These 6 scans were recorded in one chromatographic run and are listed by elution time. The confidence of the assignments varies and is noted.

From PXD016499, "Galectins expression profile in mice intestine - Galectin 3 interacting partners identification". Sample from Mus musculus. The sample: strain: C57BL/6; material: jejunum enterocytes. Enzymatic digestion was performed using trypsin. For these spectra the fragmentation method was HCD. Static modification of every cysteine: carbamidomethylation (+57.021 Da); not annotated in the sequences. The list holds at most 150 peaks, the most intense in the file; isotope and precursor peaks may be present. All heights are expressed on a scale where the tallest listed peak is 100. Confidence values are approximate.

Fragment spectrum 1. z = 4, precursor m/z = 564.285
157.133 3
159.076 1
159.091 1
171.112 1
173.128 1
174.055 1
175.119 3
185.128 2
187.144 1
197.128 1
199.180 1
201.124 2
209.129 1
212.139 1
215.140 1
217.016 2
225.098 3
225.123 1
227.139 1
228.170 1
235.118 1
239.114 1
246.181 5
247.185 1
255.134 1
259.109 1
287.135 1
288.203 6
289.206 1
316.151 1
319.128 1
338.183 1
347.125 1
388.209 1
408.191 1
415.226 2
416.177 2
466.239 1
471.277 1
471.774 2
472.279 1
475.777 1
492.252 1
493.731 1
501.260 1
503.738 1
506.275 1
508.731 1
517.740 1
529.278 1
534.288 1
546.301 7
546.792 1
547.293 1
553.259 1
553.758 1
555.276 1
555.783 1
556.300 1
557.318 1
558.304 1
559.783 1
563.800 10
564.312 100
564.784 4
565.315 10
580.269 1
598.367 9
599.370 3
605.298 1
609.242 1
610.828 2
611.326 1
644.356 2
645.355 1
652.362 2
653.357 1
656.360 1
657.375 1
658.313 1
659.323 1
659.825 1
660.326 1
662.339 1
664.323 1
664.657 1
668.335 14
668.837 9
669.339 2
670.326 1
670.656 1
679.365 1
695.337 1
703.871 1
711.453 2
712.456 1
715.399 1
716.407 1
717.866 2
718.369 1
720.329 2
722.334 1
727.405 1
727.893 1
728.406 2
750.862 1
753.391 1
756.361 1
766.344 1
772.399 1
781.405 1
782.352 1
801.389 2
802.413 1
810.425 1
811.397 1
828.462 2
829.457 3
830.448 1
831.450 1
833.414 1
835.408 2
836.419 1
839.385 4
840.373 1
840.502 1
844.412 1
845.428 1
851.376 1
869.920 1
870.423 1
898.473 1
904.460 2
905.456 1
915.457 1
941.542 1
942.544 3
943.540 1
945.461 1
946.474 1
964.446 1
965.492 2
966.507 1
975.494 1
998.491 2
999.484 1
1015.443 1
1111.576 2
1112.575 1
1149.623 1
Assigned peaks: 228.170 y2-18; 246.181 y2; 247.185 y2 M+1; 408.191 b3; 508.731 b9-18^2+; 517.740 b9^2+; 553.259 b10^2+; 553.758 b10^2+ M+1; 559.783 prec-18^4+; 610.828 y11^2+; 611.326 y11^2+ M+1; 670.326 b18^3+; 670.656 b18^3+ M+1; 679.365 y12^2+; 715.399 y6; 716.407 y6 M+1; 727.893 y13^2+; 782.352 b7-18; 915.457 y17-17^2+; 965.492 y8; 1149.623 y10
Best hit: (+42.01)-IDHTGFSPHAAIYSTRPDVK
Confidence in the match: 0.30

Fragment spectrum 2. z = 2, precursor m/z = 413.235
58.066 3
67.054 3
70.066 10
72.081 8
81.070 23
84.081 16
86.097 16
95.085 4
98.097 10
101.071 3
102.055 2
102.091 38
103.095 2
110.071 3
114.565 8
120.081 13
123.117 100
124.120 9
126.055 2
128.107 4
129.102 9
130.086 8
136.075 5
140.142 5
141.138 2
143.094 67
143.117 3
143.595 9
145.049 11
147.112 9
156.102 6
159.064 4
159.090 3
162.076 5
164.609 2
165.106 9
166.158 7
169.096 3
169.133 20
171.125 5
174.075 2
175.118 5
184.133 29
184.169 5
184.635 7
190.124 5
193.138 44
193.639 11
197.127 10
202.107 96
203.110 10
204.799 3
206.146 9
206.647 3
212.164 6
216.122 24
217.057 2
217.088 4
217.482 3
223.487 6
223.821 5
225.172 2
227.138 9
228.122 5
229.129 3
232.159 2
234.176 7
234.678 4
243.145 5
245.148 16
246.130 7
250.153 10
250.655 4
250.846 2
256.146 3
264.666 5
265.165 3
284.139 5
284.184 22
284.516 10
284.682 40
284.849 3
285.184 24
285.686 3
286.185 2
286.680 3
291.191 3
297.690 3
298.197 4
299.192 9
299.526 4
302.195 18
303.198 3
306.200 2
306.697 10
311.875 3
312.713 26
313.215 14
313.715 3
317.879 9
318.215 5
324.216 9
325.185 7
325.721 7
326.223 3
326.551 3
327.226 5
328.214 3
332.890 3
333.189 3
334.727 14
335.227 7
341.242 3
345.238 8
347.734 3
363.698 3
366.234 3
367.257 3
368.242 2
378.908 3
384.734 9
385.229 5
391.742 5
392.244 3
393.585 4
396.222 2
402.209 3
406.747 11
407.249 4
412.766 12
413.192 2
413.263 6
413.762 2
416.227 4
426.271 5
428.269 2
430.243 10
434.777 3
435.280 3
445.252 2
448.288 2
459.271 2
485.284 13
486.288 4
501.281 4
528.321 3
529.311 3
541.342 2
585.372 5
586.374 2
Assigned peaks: 70.066 imm(P); 72.081 imm(V); 84.081 imm(K-17); 98.097 a1; 101.071 imm(Q); 129.102 y1-18; 130.086 y1-17; 147.112 y1; 159.090 imm(W); 169.133 a2; 197.127 b2; 325.185 b3; 333.189 y2; 396.222 b4; 430.243 y3; 501.281 y4
Best hit: (+26.02)-VAQAPWK
Confidence in the match: 0.40

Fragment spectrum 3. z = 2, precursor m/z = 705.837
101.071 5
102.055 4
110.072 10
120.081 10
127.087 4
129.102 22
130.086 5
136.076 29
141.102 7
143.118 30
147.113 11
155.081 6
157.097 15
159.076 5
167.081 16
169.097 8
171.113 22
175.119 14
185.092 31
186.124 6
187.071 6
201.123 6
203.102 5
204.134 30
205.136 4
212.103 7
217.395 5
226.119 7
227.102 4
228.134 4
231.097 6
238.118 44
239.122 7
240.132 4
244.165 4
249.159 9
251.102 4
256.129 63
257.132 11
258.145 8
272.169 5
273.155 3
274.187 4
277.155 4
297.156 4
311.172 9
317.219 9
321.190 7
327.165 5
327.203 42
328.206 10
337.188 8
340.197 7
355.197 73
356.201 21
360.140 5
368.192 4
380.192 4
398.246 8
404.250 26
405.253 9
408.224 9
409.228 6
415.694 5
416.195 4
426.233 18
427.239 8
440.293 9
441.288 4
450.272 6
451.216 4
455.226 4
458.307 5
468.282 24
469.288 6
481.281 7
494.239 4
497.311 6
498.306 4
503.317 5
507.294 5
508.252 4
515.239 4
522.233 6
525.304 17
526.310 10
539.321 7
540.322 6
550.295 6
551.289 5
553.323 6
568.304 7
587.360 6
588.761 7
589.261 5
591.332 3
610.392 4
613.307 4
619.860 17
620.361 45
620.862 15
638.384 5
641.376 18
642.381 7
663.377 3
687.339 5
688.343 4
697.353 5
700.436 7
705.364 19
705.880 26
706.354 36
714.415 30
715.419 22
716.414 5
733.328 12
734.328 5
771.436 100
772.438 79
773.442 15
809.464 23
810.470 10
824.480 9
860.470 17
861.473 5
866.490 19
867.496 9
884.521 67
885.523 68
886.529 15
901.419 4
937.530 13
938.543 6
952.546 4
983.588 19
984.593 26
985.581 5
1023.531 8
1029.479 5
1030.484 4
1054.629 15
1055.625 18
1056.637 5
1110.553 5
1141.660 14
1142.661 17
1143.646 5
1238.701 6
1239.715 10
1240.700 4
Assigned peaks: 102.055 imm(E); 136.076 imm(Y); 159.076 a2; 175.119 y1; 187.071 b2; 274.187 y2; 441.288 y4-17; 458.307 y4; 587.360 y5; 700.436 y6; 860.470 y7; 861.473 y7 M+1; 1023.531 y8; 1110.553 y9
Best hit: GENSYCLEAIVR
Confidence in the match: 0.90
Matched intensity: 6% | Backbone bonds with an ion: 9 of 11

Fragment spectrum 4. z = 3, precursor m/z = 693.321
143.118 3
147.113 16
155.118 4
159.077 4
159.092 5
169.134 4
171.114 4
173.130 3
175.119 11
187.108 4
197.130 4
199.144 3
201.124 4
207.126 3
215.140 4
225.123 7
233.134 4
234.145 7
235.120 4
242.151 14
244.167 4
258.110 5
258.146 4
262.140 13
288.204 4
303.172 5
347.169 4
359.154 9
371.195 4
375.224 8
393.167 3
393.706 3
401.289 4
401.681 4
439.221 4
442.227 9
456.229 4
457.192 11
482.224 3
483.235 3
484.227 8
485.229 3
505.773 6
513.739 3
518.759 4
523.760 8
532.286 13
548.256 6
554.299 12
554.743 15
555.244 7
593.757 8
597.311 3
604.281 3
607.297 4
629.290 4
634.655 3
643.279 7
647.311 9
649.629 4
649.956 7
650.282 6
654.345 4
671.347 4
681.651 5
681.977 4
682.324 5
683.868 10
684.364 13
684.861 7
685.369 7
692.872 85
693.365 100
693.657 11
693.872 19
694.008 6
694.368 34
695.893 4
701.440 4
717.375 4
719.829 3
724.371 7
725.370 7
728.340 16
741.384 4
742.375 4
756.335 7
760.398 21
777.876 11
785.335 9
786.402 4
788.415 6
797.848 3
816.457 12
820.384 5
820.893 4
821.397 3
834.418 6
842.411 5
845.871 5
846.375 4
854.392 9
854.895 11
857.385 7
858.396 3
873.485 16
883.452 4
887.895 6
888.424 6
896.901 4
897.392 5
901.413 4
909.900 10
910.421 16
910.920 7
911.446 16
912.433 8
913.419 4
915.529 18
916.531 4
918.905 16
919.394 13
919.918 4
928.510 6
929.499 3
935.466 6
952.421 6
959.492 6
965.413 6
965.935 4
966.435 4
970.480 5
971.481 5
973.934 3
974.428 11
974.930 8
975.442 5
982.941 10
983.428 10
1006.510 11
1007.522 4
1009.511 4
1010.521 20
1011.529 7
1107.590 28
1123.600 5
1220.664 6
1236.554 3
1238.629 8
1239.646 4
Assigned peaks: 147.113 y1; 225.123 b2-17; 242.151 b2; 258.146 y2-18; 371.195 b3; 439.221 y3; 756.335 y6; 797.848 y13^2+; 842.411 b7; 845.871 y14-17^2+; 846.375 y14-17^2+ M+1; 854.392 y14^2+; 854.895 y14^2+ M+1; 857.385 y7; 909.900 y15-18^2+; 918.905 y15^2+; 970.480 y8; 971.481 y8 M+1; 973.934 y16-18^2+; 974.428 y16-17^2+; 974.930 y16-17^2+ M+1; 982.941 y16^2+; 1236.554 y10
Best hit: IQEITEQLDITTSEYEK with a calcium ion in place of two protons (+37.947 Da) (unlocalised)
Confidence in the match: 0.90

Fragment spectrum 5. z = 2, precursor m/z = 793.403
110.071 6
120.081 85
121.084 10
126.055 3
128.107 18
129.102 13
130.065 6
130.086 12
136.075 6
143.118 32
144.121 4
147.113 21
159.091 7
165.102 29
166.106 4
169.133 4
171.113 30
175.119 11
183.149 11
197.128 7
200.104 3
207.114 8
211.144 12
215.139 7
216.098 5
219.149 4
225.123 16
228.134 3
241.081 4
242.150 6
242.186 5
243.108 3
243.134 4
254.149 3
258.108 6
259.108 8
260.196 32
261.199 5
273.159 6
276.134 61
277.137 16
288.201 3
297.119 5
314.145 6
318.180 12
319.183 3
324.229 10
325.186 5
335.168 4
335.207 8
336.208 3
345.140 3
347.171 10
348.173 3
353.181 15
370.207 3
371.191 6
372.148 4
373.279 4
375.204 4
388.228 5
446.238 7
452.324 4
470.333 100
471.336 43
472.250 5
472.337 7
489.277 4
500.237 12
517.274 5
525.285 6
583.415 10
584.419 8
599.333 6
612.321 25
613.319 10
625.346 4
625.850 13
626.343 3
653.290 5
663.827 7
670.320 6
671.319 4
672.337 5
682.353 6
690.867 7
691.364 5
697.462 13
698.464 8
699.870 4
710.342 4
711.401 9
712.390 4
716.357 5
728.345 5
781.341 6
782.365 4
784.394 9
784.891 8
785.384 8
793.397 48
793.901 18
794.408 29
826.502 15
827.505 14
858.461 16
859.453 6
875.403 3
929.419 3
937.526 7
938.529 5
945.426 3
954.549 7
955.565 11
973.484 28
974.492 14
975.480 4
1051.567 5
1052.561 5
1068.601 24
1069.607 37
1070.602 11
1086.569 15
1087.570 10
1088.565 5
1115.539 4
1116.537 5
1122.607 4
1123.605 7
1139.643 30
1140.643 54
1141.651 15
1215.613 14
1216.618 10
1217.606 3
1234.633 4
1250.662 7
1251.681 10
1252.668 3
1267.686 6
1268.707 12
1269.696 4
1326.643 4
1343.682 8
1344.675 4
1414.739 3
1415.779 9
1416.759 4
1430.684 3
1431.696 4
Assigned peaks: 110.071 imm(H); 120.081 imm(F); 121.084 imm(F) M+1; 128.107 a1; 175.119 y1; 215.139 a2; 225.123 b2-18; 243.134 b2; 345.140 int. SQE; 353.181 b3-18; 371.191 b3; 388.228 y3; 500.237 b4; 525.285 y4; 612.321 y5; 613.319 y5 M+1; 663.827 y11-17^2+; 672.337 y11^2+; 710.342 b6-18; 711.401 y6; 728.345 b6; 784.394 prec-18^2+; 784.891 prec-18^2+ M+1; 793.397 prec^2+; 793.901 prec^2+ M+1; 794.408 prec^2+ M+2; 858.461 y7; 875.403 b7; 973.484 y8; 974.492 y8 M+1; 1086.569 y9; 1087.570 y9 M+1; 1088.565 y9 M+2; 1215.613 y10; 1216.618 y10 M+1; 1326.643 y11-17; 1343.682 y11; 1344.675 y11 M+1; 1430.684 y12; 1431.696 y12 M+1
Best hit: (+42.01)-LSQELDFVSHNVR
Confidence in the match: 0.80

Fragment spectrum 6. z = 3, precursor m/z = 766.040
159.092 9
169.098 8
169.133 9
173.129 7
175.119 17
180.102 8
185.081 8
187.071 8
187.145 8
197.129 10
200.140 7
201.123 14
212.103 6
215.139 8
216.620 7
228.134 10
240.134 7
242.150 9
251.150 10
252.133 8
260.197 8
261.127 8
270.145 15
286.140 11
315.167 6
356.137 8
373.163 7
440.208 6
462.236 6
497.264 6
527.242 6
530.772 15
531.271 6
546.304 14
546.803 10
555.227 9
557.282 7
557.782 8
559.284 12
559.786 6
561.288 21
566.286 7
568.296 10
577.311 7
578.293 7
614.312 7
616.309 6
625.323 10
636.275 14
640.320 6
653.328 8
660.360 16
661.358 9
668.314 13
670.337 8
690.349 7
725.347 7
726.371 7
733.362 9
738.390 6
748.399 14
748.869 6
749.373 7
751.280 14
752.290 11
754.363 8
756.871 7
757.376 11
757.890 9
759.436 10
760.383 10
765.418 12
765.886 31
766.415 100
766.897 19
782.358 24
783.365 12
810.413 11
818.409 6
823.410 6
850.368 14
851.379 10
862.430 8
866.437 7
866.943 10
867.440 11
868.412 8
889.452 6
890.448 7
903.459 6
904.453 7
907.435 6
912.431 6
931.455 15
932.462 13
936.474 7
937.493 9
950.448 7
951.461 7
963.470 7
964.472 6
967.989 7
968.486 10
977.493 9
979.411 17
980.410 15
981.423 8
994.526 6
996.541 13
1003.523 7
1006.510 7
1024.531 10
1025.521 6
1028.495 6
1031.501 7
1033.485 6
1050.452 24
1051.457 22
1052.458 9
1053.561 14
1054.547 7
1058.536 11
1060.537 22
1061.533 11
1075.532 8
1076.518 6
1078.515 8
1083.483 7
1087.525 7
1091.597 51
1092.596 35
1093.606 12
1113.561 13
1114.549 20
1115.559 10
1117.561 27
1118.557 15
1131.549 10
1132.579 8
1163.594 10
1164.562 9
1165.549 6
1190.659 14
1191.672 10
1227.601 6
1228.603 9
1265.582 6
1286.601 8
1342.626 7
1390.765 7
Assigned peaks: 212.103 int. GGP; 228.134 int. IGG; 252.133 int. PAT-18; 260.197 y2; 270.145 int. PAT; 530.772 y10^2+; 531.271 y10^2+ M+1; 555.227 b4; 559.284 y11^2+; 559.786 y11^2+ M+1; 561.288 y5; 614.312 y12-18^2+; 640.320 a5; 660.360 y6; 661.358 y6 M+1; 668.314 b5; 725.347 b6; 748.869 y15-18^2+; 749.373 y15-17^2+; 754.363 a7; 757.890 y15^2+; 759.436 y7; 782.358 b7; 783.365 b7 M+1; 862.430 y18-18^2+; 936.474 y19-17^2+; 950.448 b9; 963.470 y9; 964.472 y9 M+1; 996.541 y10-64; 1033.485 b10-18; 1053.561 y11-64; 1060.537 y10; 1061.533 y10 M+1; 1117.561 y11; 1118.557 y11 M+1; 1227.601 y12-18; 1228.603 y12-17
Best hit: IMM(+31.99)FIGGPATQGPGM(+15.99)VVGDELK
Confidence in the match: 0.50
Not ruled out: IM(+31.99)MFIGGPATQGPGM(+15.99)VVGDELK 0.25; IM(+31.99)MFIGGPATQGP(+15.99)GMVVGDELK 0.10
Too few site-determining ions to place the modification firmly.